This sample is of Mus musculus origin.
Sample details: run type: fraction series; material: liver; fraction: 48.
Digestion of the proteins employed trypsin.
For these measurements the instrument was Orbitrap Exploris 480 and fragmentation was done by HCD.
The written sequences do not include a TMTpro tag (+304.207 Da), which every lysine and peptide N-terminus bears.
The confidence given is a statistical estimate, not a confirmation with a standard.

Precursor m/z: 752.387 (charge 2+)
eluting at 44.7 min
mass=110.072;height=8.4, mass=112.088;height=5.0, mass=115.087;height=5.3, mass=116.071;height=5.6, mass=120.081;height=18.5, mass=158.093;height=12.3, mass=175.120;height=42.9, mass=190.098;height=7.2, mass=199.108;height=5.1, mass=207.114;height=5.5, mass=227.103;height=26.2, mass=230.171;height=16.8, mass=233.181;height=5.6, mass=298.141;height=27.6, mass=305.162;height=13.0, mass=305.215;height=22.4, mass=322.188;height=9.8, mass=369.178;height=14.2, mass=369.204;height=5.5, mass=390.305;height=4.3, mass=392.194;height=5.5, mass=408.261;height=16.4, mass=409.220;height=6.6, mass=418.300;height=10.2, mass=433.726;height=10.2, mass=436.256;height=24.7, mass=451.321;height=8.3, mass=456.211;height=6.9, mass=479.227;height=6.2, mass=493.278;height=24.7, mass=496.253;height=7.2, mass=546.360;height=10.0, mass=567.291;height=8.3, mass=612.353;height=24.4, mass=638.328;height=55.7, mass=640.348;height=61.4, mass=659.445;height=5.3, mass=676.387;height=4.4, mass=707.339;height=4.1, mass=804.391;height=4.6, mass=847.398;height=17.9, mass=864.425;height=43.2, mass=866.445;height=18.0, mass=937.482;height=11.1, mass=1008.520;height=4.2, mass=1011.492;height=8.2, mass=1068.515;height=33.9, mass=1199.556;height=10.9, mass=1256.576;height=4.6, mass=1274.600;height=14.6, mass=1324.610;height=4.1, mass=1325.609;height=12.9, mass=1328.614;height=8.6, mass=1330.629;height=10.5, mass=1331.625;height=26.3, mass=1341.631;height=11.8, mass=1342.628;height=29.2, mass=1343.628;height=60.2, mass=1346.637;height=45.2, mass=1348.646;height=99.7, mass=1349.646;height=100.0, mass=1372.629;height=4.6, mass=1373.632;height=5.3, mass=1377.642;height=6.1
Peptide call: MGFPEAASSFR
Confidence: very strong, 99%
Monoisotopic mass: 1502.7512 Da
Intensity explained: 50%
Backbone bonds with an ion: 9 of 10
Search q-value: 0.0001
Protein's organism: Mus musculus
Precursor neutral mass: 1502.759 Da
Interpreted peaks:
* 112.09 = imm R-NH3
* 120.08 = imm F
* 158.09 = y1-NH3+
* 175.12 = y1+
* 199.11 = PE-CO internal
* 227.10 = PE internal
* 298.14 = PEA internal
* 305.16 = y2-NH3+
* 305.22 = intact tag
* 322.19 = y2+
* 369.18 = PEAA internal
* 392.19 = y3-NH3+
* 408.26 = a1+
* 409.22 = y3+
* 436.26 = b1+
* 456.21 = PEAAS internal
* 479.23 = y4-NH3+
* 493.28 = b2+
* 496.25 = y4+
* 567.29 = y5+
* 612.35 = a3+
* 638.33 = y6+
* 640.35 = b3+
* 847.40 = y8-NH3+
* 864.43 = y8+
* 866.45 = b5+
* 937.48 = b6+
* 1008.52 = b7+
* 1011.49 = y9+
* 1068.52 = y10+